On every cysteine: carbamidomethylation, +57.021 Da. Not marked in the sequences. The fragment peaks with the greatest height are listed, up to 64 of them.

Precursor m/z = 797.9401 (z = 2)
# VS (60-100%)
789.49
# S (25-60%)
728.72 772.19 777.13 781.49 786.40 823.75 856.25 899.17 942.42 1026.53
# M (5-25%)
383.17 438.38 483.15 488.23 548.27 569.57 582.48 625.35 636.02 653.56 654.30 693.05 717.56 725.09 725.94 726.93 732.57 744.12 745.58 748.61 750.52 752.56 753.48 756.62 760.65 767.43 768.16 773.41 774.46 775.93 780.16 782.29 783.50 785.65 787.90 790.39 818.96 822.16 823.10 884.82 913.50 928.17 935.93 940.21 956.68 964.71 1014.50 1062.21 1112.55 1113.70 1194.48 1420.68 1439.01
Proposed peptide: RVQVVAPYLCYAR
Confidence in the match: 99%
Could also be: none in contention
Modified residues: only the fixed ones
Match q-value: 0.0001
Order taken from the database: R1-V4, C10-A12
Peak labels:
mz,ion
483.15,b4
582.48,b5
653.56,b6
750.52,b7
913.50,b8
942.42,y7
1026.53,b9
1112.55,y9
1113.70,y9 iso1
1420.68,b12

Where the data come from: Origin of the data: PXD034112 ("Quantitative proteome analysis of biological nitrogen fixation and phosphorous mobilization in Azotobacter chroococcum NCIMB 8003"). Recorded for this sample: organism: Azotobacter chroococcum; strain: NCIMB 8003; material: cells. Digestion of the proteins employed trypsin. Setup: Orbitrap Fusion, CID. Fragment m/z values are accurate only to about 0.5.